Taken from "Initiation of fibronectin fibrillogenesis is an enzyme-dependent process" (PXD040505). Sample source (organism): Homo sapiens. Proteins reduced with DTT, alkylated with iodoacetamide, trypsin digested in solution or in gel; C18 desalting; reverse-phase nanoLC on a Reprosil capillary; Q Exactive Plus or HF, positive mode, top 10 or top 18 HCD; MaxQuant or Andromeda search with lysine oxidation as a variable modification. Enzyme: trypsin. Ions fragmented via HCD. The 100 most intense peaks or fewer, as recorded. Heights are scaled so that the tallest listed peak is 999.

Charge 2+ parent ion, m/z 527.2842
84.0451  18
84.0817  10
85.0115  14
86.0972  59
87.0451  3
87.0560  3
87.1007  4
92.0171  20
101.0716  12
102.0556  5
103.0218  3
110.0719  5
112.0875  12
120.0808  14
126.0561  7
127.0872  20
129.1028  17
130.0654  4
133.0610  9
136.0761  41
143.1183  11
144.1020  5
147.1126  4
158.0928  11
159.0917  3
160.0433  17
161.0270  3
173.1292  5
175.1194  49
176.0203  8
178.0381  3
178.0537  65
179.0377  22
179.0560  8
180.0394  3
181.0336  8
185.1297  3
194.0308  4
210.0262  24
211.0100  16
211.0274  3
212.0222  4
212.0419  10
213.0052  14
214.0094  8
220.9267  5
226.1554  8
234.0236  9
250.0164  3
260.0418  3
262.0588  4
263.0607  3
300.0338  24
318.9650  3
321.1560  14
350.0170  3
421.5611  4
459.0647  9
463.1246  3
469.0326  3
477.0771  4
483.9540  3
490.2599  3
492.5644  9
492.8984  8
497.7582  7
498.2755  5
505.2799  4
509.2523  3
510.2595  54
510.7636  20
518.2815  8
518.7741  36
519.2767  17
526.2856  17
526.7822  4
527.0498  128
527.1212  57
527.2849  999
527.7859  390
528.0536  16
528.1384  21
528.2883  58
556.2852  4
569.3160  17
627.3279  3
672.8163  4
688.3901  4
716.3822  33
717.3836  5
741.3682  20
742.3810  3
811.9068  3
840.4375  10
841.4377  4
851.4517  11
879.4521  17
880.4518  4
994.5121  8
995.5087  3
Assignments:
87.0560 → imm N
112.0875 → imm R-NH3
120.0808 → imm F
136.0761 → imm Y
158.0928 → y1-NH3
175.1194 → y1
321.1560 → y2-NH3
498.2755 → b4
518.2815 → precursor-H2O²⁺
518.7741 → precursor-NH3²⁺
519.2767 → precursor-NH3²⁺+i
527.2849 → precursor²⁺
527.7859 → precursor²⁺+i
528.2883 → precursor²⁺+2i
556.2852 → y4
569.3160 → b5
627.3279 → y5
688.3901 → a6
716.3822 → b6
717.3836 → b6+i
741.3682 → y6
840.4375 → y7
841.4377 → y7+i
851.4517 → a7
879.4521 → b7
880.4518 → b7+i
Putative peptide: [+57.0215]-RVNAAFYR
Certainty: likely, 65%
Other contenders: another sequence or form (unlikely, 35%)
Observed mass: 1052.554 Da